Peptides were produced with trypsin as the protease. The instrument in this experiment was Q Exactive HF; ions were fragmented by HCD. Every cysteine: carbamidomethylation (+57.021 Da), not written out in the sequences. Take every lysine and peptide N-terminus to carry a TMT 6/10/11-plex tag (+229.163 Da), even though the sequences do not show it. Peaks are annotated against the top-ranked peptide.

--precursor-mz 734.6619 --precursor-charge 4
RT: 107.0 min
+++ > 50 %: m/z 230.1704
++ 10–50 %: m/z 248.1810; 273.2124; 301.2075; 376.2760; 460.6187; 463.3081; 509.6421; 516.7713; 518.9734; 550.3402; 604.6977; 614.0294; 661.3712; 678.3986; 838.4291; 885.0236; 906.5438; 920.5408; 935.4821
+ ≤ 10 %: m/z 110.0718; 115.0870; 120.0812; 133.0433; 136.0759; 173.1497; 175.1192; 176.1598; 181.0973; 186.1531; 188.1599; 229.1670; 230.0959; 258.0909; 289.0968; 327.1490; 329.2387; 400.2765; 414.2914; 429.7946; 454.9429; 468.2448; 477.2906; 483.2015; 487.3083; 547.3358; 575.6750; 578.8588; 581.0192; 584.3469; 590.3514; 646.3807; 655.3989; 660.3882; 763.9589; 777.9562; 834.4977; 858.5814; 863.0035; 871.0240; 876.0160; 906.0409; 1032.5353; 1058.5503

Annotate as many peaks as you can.
ion	m/z
imm. F	120.0812
imm. C(cam)	133.0433
whole tag	230.1704
a1	273.2124
b1	301.2075
y1	376.2760
b2	414.2914
b4^2	429.7946
y2	463.3081
y6^2	468.2448
PPCQ internal	483.2015
y7^2	516.7713
y3	550.3402
b7^2	578.8588
y4-18	660.3882
y4-17	661.3712
y4	678.3986
y5	838.4291
b4	858.5814
y6	935.4821
y7	1032.5353

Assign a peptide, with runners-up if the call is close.
  AISKPSNAM[+15.9949]PFLTAPPCQSSK, fairly confident, 85%

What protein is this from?
Light harvesting protein (Lhcf5, R1FED1), residues 19 to 39; number of other genes with the same peptide: 1.

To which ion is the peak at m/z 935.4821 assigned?
Peak at m/z 935.4821, assigned y6: the last 6 residues (PCQSSK), charge 1+.

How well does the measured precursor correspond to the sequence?
Since the calculated m/z is 734.6552, the error works out to +9.2 ppm.